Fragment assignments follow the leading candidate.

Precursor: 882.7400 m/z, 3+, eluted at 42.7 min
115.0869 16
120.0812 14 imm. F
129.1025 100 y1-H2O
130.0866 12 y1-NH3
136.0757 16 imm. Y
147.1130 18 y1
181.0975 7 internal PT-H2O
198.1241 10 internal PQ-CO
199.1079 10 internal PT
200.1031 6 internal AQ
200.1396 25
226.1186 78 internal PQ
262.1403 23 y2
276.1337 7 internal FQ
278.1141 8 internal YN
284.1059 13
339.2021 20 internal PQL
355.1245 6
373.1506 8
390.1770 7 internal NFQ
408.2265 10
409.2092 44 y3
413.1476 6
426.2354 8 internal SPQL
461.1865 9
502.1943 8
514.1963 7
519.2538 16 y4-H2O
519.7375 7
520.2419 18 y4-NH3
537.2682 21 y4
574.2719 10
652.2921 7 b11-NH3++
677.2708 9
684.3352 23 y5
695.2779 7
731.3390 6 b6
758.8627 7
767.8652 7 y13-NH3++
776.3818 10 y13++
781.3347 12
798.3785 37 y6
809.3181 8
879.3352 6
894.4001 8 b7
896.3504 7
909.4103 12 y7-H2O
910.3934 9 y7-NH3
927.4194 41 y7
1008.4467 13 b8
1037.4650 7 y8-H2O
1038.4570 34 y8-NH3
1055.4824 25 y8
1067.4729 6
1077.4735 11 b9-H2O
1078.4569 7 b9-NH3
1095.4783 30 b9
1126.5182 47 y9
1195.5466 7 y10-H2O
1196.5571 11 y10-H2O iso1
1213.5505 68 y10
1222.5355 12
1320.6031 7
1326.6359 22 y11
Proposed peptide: [Acetyl]-KPTC[Carbamidomethyl]TTYNSPQLSAQENFQFDK, confident
Modified residues: acetylation on the N-terminus and carbamidomethylation on C4
Mass error: -3.3 ppm
Matched intensity: 81%
From protein: MTOR-associated protein MEAK7 (MEAK7, Q6P9B6)
Location: 384-405
Precursor neutral mass: 2645.198 Da
Order not shown by the fragments: K1-T6, P10-Q11

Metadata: organism=Homo sapiens. The experiment used HCD for fragmentation.